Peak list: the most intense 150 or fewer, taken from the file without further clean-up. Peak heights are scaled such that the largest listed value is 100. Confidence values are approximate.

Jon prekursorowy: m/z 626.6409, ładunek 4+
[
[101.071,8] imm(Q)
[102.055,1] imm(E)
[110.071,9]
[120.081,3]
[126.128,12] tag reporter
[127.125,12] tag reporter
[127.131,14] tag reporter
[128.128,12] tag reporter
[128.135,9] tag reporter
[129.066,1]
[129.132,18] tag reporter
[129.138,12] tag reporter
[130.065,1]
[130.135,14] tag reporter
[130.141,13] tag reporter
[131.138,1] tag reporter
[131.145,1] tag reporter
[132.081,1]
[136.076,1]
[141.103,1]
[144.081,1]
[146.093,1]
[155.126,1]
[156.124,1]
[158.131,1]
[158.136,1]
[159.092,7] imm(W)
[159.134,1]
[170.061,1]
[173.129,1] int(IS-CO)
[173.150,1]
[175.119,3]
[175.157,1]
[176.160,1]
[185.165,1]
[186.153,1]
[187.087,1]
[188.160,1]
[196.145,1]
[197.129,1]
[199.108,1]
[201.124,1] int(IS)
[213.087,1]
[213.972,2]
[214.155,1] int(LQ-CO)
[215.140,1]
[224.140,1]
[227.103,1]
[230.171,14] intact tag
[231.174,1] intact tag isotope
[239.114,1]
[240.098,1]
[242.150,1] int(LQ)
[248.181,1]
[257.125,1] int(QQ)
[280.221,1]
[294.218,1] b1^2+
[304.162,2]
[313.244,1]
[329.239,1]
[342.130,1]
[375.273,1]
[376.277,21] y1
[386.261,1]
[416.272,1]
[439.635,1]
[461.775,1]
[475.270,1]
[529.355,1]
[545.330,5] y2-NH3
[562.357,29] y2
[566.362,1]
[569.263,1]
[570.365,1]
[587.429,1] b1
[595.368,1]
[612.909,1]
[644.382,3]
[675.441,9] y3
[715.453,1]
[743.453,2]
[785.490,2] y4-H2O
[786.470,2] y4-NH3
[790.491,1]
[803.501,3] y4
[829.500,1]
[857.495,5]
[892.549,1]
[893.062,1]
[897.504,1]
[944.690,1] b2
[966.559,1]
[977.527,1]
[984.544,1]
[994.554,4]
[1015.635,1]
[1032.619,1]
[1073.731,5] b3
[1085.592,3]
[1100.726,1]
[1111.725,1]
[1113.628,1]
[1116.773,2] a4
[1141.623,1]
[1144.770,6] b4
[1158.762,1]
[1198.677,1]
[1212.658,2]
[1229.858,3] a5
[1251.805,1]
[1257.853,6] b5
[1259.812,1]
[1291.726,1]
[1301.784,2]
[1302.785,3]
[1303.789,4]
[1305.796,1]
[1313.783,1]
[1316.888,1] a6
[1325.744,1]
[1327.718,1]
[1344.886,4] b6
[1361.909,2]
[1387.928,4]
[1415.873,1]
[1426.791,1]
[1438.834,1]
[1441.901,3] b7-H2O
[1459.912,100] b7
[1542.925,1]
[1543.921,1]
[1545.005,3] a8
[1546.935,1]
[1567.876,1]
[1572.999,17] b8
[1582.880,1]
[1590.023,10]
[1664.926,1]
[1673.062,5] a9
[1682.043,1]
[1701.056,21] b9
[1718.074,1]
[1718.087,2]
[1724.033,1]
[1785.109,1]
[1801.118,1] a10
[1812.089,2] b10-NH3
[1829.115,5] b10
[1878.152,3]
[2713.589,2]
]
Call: [TMT6plex]-K[TMT6plex]K[TMT6plex]EAISDLQQLWK[TMT6plex], probability 0.99
Explained intensity: 76%; Cleavages seen: 12 of 12; Taxon: Homo sapiens; Precursor neutral mass: 2502.534 Da; Order not fixed by the main ion series: none

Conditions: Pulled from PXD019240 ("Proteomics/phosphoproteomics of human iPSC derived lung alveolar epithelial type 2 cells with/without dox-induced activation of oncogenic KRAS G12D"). organism=Homo sapiens. The sample: strain: iPSC line with NKX2-1 GFP and SFTPC tdTomato reporters; material: iPSC-derived alveolar epithelial type 2 cells; genotype: doxycycline-inducible KRAS G12D in AAVS1; extract: whole proteome; tmt mix: doxycycline vs vehicle. Protein digestion was performed with trypsin. MS instrument: Q Exactive HF-X. The peak lists were processed by MaxQuant, which moves fragments of known charge to their 1+ m/z.